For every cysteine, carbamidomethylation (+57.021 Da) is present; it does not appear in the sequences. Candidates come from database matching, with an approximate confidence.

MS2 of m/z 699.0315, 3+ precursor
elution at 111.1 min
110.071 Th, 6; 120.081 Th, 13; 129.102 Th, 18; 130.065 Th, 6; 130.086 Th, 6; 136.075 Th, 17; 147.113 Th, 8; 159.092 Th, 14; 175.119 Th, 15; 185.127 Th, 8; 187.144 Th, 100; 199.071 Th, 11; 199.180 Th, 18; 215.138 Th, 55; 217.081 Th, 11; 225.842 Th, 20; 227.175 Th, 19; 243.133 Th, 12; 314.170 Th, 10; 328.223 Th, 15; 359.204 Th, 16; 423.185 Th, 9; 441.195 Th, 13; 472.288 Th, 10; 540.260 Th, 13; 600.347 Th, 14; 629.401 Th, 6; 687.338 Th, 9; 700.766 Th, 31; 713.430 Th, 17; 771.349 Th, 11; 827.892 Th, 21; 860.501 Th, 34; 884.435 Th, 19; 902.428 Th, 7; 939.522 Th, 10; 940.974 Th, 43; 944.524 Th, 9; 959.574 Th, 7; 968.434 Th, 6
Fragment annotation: 187.144 is a2; 215.138 is b2; 940.974 is y15(2+); 827.892 is y13(2+); 884.435 is y14(2+); 227.175 is internal-LL; 199.180 is internal-LL-28; 129.102 is y1-18; 136.075 is immonium Y; 328.223 is b3; 159.092 is immonium W; 243.133 is internal-LE; 771.349 is y12(2+); 314.170 is internal-LEA; 185.127 is internal-AL; 147.113 is y1; 130.086 is y1-17
Likeliest peptide: TLLLLEALEMYKDDWNK
Conf.: 90%
Modifications: none; Elemental formula: C96H151N21O29S; Calculated mass: 2094.0707 Da; Precursor mass error: +0.9 ppm; Backbone bonds with an ion: 5 of 16; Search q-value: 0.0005; Measured neutral mass: 2094.073 Da; Specificity: one end was not made by the enzyme; Order not shown by the fragments: T1-L2, E6-N16

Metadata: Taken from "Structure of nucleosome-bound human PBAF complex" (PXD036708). Source organism: Homo sapiens. Experimental condition: strain: Expi293F; material: purified recombinant PBAF complex bound to acetylated nucleosome; treatment: DSS cross-linking with ADP-BeF3. Enzymatic digestion was performed using trypsin. Instrument: Q Exactive (fragmentation by HCD).